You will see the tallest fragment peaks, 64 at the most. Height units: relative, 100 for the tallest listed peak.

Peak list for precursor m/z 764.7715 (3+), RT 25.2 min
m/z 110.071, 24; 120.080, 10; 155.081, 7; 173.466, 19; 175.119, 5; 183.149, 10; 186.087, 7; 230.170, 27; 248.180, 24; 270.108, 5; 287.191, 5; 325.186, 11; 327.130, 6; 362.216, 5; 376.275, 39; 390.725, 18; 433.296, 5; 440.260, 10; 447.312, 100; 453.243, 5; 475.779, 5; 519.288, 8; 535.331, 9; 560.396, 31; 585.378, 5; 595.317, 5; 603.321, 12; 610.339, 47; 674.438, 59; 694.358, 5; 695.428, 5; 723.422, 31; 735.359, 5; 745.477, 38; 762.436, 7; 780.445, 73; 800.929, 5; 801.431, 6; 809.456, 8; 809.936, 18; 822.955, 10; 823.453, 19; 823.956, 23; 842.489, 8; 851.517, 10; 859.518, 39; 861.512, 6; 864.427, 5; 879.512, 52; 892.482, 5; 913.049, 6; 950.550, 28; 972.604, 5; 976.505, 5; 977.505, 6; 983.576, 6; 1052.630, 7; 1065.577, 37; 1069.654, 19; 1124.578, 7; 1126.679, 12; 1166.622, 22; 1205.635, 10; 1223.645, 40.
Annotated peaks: y2 447.312 | b6 780.445 | y4 674.438 | b7 879.512 | b4 610.339 | b11 1223.645 | y6 859.518 | y1 376.275 | y5 745.477 | b9 1065.577 | y3 560.396 | b5 723.422 | b8 950.550 | cleaved tag 230.170 | b10 1166.622 | y8 1069.654 | y9 1126.679 | int PLN 325.186 | a7 851.517 | b11-H2O 1205.635 | y8++ 535.331 | y6-NH3 842.489 | int NA 186.087 | b6-H2O 762.436 | y8-NH3 1052.630 | int GP 155.081 | a5 695.428 | y7 972.604 | b1 287.191
Peptide: [TMT6plex]-GPPEIGVADTGPLNANIAK[TMT6plex]
Reliability: secure, 99%
Formula: C96[13C]8H172N24[15N]2O31
Precursor mass error: +1.6 ppm
Taxon: Chaetomium thermophilum
Residues the ladder does not order: P2-E4

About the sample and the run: Sample from Thermochaetoides thermophila. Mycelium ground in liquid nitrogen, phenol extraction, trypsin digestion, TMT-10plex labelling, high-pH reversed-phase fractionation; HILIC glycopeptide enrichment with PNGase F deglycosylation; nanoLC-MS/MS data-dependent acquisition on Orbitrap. Sample conditions: strain: CGMCC 3.17990; material: mycelium; medium: CCM medium; time: 3 days growth; temperature: 30, 50 and 55 °C mixed in one TMT set; fraction: 3. The protease used was trypsin. How were the spectra acquired? On Q Exactive Plus, using HCD.